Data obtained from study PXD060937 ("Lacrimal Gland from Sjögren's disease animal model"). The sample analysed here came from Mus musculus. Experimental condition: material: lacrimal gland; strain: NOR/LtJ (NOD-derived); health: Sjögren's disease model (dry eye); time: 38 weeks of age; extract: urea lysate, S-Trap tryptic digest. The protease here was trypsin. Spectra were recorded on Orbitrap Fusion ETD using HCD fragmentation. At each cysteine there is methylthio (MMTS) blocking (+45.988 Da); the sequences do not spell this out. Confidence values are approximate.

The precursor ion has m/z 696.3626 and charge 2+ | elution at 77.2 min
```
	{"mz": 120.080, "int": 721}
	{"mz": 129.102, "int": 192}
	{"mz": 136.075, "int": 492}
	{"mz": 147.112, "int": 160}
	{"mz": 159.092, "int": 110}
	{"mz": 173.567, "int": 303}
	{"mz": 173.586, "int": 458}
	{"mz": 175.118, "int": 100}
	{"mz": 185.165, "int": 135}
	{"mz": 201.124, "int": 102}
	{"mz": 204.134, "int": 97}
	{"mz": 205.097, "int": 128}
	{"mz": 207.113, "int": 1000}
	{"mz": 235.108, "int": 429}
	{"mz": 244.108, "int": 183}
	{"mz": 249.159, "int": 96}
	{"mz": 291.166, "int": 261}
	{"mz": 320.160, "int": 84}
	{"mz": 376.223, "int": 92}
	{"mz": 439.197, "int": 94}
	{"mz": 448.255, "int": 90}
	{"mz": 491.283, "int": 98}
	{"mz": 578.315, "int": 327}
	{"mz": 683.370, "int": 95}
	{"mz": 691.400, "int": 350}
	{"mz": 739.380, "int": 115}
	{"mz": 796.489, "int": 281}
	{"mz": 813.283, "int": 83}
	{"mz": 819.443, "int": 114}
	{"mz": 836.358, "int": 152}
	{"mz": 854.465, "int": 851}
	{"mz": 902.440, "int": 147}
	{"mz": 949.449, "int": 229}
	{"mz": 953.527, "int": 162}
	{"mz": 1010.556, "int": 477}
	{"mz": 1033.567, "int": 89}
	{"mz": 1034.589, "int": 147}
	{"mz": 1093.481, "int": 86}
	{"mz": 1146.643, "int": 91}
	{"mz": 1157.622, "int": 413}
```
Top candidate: SFFGVYLSTVSGK - confident
PTMs: none | Formula: C66H98N14O19 | Monoisotopic mass: 1390.7133 Da | Intensity explained: 68% | Cleavages seen: 10 of 12 | Precursor neutral mass: 1390.711 Da | Peptide ends: one end was not made by the enzyme
Marked peaks:
120.08,imm. F
129.10,y1-H2O
136.08,imm. Y
147.11,y1
201.12,int(LS)
204.13,y2
205.10,int(FG)
207.11,a2
235.11,b2
291.17,y3
320.16,int(GVY)
376.22,int(VYL)
439.20,b4
491.28,y5
578.32,y6
691.40,y7
854.47,y8
953.53,y9
1010.56,y10
1157.62,y11